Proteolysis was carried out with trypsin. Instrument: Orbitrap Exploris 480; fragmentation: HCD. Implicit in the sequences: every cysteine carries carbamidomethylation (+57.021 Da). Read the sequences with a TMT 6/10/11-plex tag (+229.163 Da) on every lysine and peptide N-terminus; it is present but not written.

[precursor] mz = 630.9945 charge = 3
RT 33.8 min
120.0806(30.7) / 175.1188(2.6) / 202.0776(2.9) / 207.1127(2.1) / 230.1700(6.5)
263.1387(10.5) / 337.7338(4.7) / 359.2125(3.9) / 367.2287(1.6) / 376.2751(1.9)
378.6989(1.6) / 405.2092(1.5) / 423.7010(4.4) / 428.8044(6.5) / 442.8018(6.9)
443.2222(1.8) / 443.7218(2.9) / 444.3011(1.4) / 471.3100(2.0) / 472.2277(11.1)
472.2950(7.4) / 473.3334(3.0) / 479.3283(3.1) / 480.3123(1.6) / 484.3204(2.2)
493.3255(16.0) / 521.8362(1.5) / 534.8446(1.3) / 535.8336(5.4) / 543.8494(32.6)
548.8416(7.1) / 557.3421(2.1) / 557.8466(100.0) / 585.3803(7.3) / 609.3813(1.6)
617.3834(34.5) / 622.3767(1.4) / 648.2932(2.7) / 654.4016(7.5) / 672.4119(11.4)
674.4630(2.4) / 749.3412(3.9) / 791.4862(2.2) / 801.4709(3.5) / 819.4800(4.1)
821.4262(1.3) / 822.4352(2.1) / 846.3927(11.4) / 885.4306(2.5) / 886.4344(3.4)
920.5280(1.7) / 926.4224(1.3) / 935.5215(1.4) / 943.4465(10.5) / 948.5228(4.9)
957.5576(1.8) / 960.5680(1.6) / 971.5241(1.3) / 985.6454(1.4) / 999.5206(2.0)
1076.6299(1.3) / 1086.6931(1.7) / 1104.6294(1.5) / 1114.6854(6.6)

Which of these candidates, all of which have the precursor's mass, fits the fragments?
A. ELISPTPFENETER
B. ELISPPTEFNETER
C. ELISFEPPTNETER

C, sequence ELISFEPPTNETER. b and y ions with a match: 7 for A, 7 for B and 14 for C.

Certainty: high, 99%
Peak annotations: y1 175.1188 | y3 405.2092 | y5 648.2932 | y6 749.3412 | y7 846.3927 | y7²⁺ 423.7010 | y8 943.4465 | y8²⁺ 472.2277 | b1 359.2125 | b2 472.2950 | b3 585.3803 | b4 672.4119 | b5 819.4800 | b6 948.5228 | y8-NH3 926.4224 | b4-H2O 654.4016 | b5-H2O 801.4709 | a2 444.3011 | a5 791.4862 | a6 920.5280 | imm F 120.0806 | tag ion 230.1700